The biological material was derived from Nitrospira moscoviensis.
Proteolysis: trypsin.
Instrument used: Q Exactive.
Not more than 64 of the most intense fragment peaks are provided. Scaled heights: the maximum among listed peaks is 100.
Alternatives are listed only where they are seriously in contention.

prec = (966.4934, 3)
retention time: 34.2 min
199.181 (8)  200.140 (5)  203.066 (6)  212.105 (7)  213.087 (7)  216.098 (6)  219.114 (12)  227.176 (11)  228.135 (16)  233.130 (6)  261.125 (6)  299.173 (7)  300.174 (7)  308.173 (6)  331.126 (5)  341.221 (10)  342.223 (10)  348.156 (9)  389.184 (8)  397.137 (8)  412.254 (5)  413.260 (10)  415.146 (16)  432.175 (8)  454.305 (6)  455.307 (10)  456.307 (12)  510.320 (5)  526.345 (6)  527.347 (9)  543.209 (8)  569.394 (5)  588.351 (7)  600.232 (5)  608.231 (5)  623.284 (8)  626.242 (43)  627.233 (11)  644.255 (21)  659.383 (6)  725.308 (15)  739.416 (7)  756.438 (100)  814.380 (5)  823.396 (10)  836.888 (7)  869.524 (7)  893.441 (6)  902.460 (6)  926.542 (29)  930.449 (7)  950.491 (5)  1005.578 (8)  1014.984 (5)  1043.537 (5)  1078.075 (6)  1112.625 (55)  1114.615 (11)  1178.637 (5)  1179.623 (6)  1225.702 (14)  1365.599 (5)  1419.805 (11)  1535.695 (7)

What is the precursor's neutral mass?
By the relation M = (m/z − 1.00728) × 3, M is 2896.458 Da.

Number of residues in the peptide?
27 residues long.

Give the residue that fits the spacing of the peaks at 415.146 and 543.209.
Delta = 128.063; match: glutamine (Q) (residue mass 128.059).

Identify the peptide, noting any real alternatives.
#1 (pyro)-QTSDQTVLQDHEIGHIWGIPAGTLAAR: 0.99

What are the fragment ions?
mz,ion
203.066,internal-SD
213.087,b2
300.174,internal-IW
308.173,internal-IGH
331.126,internal-SDQ
341.221,internal-VLQ
397.137,b4-H2O
415.146,b4
432.175,internal-TSDQ
543.209,b5
588.351,y6
626.242,b6-H2O
627.233,b6-NH3
644.255,b6
659.383,y7
725.308,b7-H2O
739.416,y8-NH3
756.438,y8
836.888,b15^2
869.524,y9
893.441,b16^2
926.542,y10
1014.984,b18^2
1078.075,y20^2
1112.625,y11
1225.702,y12
1365.599,b12
1419.805,y14
1535.695,b14

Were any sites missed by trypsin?
No missed cleavages.

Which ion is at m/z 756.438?
That's y8 at m/z 756.438, in other words the last 8 residues (PAGTLAAR), charge 1+.

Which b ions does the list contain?
b2, b4, b5, b6, b12, b14, b15, b16 and b18.

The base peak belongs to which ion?
The signal at m/z 756.438 corresponds to y8, namely the last 8 residues (PAGTLAAR), charge 1+.